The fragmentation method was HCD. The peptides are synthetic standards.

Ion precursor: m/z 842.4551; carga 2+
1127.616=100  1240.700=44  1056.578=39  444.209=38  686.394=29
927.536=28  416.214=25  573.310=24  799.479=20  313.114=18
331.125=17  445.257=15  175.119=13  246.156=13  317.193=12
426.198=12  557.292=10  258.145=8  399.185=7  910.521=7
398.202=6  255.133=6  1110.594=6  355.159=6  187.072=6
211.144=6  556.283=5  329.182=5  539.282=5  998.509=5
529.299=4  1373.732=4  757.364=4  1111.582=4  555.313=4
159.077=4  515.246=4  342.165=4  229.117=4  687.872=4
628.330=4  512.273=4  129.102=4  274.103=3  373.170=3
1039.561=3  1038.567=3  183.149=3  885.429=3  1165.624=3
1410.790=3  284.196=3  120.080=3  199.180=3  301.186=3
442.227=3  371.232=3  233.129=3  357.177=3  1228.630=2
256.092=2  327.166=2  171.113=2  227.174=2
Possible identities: {"DASGLIAEQLLQQAAR": "99%"}
Monoisotopic mass: 1682.8951 Da
Share of listed intensity explained: 82%
Bonds covered: 13 of 15
Neutral mass: 1682.896 Da
Assignments:
1127.616=100 [y10]  1240.700=44 [y11]  1056.578=39 [y9]  444.209=38 [b5]  686.394=29 [y6]
927.536=28 [y8]  416.214=25 [a5]  573.310=24 [y5]  799.479=20 [y7]  313.114=18 [b4-H2O]
331.125=17 [b4]  445.257=15 [unassigned]  175.119=13 [y1]  246.156=13 [y2]  317.193=12 [y3]
426.198=12 [b5-H2O]  557.292=10 [b6]  258.145=8 [internal-SGL]  399.185=7 [unassigned]  910.521=7 [unassigned]
398.202=6 [unassigned]  255.133=6 [unassigned]  1110.594=6 [y10-NH3]  355.159=6 [unassigned]  187.072=6 [b2]
211.144=6 [unassigned]  556.283=5 [y5-NH3]  329.182=5 [internal-ASGL]  539.282=5 [b6-H2O]  998.509=5 [b10]
529.299=4 [a6]  1373.732=4 [unassigned]  757.364=4 [b8]  1111.582=4 [unassigned]  555.313=4 [unassigned]
159.077=4 [a2]  515.246=4 [unassigned]  342.165=4 [unassigned]  229.117=4 [unassigned]  687.872=4 [unassigned]
628.330=4 [b7]  512.273=4 [unassigned]  129.102=4 [unassigned]  274.103=3 [b3]  373.170=3 [unassigned]
1039.561=3 [y9-NH3]  1038.567=3 [y9-H2O]  183.149=3 [unassigned]  885.429=3 [b9]  1165.624=3 [unassigned]
1410.790=3 [unassigned]  284.196=3 [internal-GLI]  120.080=3 [unassigned]  199.180=3 [internal-LI-CO]  301.186=3 [unassigned]
442.227=3 [internal-IAEQ]  371.232=3 [internal-SGLI]  233.129=3 [unassigned]  357.177=3 [unassigned]  1228.630=2 [unassigned]
256.092=2 [b3-H2O]  327.166=2 [unassigned]  171.113=2 [internal-GL]  227.174=2 [internal-LI]